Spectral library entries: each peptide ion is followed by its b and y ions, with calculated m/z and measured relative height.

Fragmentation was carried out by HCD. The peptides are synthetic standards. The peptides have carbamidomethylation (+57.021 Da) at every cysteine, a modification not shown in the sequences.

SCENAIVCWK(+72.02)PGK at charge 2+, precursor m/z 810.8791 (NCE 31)
147.113 (43) [y1];
204.134 (13) [y2];
301.187 (100) [y3];
501.303 (19) [y4];
687.382 (4) [y5];
767.363 (1) [y12++];
847.413 (6) [y6];
934.376 (1) [b8];
946.482 (3) [y7];
1059.566 (1) [y8];
1417.624 (1) [b11]

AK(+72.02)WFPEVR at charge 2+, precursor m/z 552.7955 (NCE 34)
175.119 (10) [y1];
250.645 (1) [y4++];
272.160 (38) [b2];
274.187 (23) [y2];
403.230 (2) [y3];
458.240 (8) [b3];
500.283 (40) [y4];
517.277 (1) [y7++];
605.308 (1) [b4];
647.351 (37) [y5];
833.430 (100) [y6];
1033.547 (1) [y7]

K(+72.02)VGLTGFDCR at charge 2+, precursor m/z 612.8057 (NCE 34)
175.119 (100) [y1];
300.192 (15) [b2];
357.213 (35) [b3];
868.398 (13) [y7]

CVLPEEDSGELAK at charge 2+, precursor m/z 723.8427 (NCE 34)
147.113 (9) [y1];
218.150 (5) [y2];
260.106 (100) [b2];
331.234 (3) [y3];
373.190 (15) [b3];
517.298 (4) [y5];
537.751 (18) [y10++];
604.330 (8) [y6];
719.357 (5) [y7];
848.400 (11) [y8];
977.442 (8) [y9];
1074.495 (73) [y10];
1187.579 (22) [y11]

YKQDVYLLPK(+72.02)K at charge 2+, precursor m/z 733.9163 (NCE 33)
147.113 (12) [y1];
292.166 (17) [b2];
347.229 (13) [y2];
399.195 (3) [b6++];
417.260 (1) [y6++];
420.224 (11) [b3];
444.282 (100) [y3];
535.251 (5) [b4];
557.366 (17) [y4];
588.337 (4) [y9++];
634.320 (6) [b5];
652.385 (6) [y10++];
670.450 (4) [y5];
797.383 (3) [b6];
833.513 (15) [y6];
910.467 (4) [b7];
932.582 (5) [y7];
1023.551 (8) [b8];
1047.609 (13) [y8];
1175.667 (25) [y9]

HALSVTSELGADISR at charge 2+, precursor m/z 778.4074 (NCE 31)
175.119 (90) [y1];
209.103 (100) [b2];
262.151 (1) [y2];
322.187 (25) [b3];
375.235 (23) [y3];
409.219 (10) [b4];
469.751 (2) [b9++];
508.288 (3) [b5];
561.299 (6) [y5];
609.336 (3) [b6];
618.321 (21) [y6];
709.878 (4) [y14++];
731.405 (8) [y7];
825.410 (2) [b8];
860.447 (2) [y8];
947.479 (11) [y9];
995.516 (1) [b10];
1048.527 (23) [y10];
1147.595 (6) [y11];
1181.580 (7) [b12];
1234.627 (21) [y12];
1347.711 (34) [y13];
1381.696 (1) [b14];
1418.749 (10) [y14]

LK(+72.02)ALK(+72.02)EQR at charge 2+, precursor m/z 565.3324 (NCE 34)
175.119 (13) [y1];
303.178 (9) [y2];
314.207 (20) [b2];
373.214 (1) [y5++];
385.245 (15) [b3];
432.220 (7) [y3];
498.329 (1) [b4];
508.790 (5) [y7++];
632.336 (16) [y4];
698.445 (1) [b5];
745.420 (26) [y5];
816.457 (100) [y6];
1016.573 (14) [y7]

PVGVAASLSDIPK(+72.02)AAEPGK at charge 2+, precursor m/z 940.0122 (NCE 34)
147.113 (87) [y1];
197.128 (77) [b2];
204.134 (97) [y2];
254.150 (35) [b3];
301.187 (37) [y3];
424.255 (100) [b5];
495.293 (28) [b6];
501.267 (38) [y5];
572.304 (36) [y6];
728.388 (43) [y14++];
869.473 (39) [y8]

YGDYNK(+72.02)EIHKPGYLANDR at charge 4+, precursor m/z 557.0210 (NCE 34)
175.119 (62) [y1];
221.092 (10) [b2];
336.119 (12) [b3];
404.189 (13) [y3];
407.174 (5) [b6++];
453.227 (16) [y8++];
475.226 (41) [y4];
517.275 (19) [y9++];
576.301 (9) [y14+++];
585.804 (15) [y10++];
588.310 (20) [y5];
630.655 (7) [y15+++];
642.346 (8) [y11++];
688.004 (11) [y17+++];
706.868 (11) [y12++];
751.373 (10) [y6];
806.926 (19) [y13++];
808.395 (9) [y7];
863.947 (14) [y14++];
905.448 (100) [y8];
945.479 (9) [y15++];
1033.542 (13) [y9];
1170.601 (9) [y10]

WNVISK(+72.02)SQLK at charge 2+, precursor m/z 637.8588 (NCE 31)
147.113 (26) [y1];
260.197 (11) [y2];
301.130 (100) [b2];
338.205 (1) [y5++];
388.255 (9) [y3];
400.198 (33) [b3];
475.287 (25) [y4];
487.798 (1) [y8++];
513.282 (3) [b4];
675.404 (17) [y5];
762.436 (74) [y6];
800.430 (1) [b6];
875.520 (69) [y7];
887.462 (1) [b7];
974.588 (39) [y8];
1088.631 (22) [y9];
1128.605 (2) [b9]

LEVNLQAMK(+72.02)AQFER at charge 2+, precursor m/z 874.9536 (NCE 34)
175.119 (31) [y1];
243.134 (100) [b2];
304.162 (9) [y2];
342.202 (12) [b3];
451.230 (16) [y3];
456.245 (15) [b4];
569.329 (8) [b5];
579.289 (13) [y4];
650.326 (33) [y5];
697.388 (1) [b6];
768.425 (1) [b7];
850.442 (26) [y6];
981.482 (24) [y7];
1052.519 (34) [y8];
1180.578 (24) [y9];
1293.662 (5) [y10];
1407.705 (4) [y11];
1506.773 (1) [y12]

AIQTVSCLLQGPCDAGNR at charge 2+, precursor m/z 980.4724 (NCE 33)
175.119 (20) [y1];
185.128 (17) [b2];
313.187 (22) [b3];
346.183 (11) [y3];
414.235 (19) [b4];
417.220 (49) [y4];
513.303 (9) [b5];
532.247 (7) [y5];
789.331 (29) [y7];
846.352 (100) [y8];
974.411 (45) [y9];
1087.495 (46) [y10];
1200.579 (24) [y11];
1360.610 (26) [y12];
1447.642 (95) [y13];
1546.710 (20) [y14];
1647.758 (20) [y15]